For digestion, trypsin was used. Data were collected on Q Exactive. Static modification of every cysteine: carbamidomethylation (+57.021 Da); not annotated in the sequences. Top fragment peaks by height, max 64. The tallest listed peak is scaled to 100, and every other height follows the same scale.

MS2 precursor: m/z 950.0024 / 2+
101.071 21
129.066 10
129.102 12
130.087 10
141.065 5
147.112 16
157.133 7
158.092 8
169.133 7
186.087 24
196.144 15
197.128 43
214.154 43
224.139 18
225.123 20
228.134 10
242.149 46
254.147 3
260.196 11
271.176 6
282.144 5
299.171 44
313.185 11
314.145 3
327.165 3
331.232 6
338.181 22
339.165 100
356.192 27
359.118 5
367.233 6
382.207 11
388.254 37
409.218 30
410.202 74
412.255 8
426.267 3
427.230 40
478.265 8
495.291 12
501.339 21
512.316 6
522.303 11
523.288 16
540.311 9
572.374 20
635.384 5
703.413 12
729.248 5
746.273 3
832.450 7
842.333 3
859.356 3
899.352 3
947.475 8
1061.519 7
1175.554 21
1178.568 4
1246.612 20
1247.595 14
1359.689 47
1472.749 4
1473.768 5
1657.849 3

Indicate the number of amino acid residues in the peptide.
Peptide length = 18 residues.

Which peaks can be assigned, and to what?
- 339.165: b3-NH3
- 410.202: b4-NH3
- 1359.689: y13
- 242.149: b2
- 299.171: int(LNA)
- 214.154: a2
- 427.230: b4
- 388.254: y4
- 409.218: b4-H2O
- 356.192: b3
- 186.087: int(NA)
- 338.181: b3-H2O
- 501.339: y5
- 1175.554: y11
- 101.071: a1
- 572.374: y6
- 225.123: b2-NH3
- 1246.612: y12
- 224.139: b2-H2O
- 523.288: b5-NH3
- 147.112: y1
- 703.413: y7
- 129.102: y1-H2O
- 522.303: b5-H2O
- 313.185: int(ALGA)
- 260.196: y2
- 129.066: int(GA)
- 130.087: y1-NH3
- 228.134: int(LN)
- 540.311: b5
- 947.475: y9
- 158.092: int(NA-CO)
- 412.255: int(LNAI)
- 832.450: y8
- 1061.519: y10
- 331.232: y3
- 512.316: a5
- 635.384: b6-H2O
- 359.118: int(NDE)
- 1178.568: b11-H2O
- 1657.849: y16

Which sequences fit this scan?
  QLNAILANNDEMALGAIK | near certain, 99%

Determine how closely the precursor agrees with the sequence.
A theoretical m/z of 950.0039 puts the error at -1.5 ppm.

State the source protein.
Periplasmic binding protein domain-containing protein (HMPREF9195_00919, A0AA87NRE5, Treponema medium), residues 228 to 245.

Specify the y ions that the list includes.
y1, y2, y3, y4, y5, y6, y7, y8, y9, y10, y11, y12, y13 and y16.

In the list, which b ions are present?
b2, b3, b4 and b5.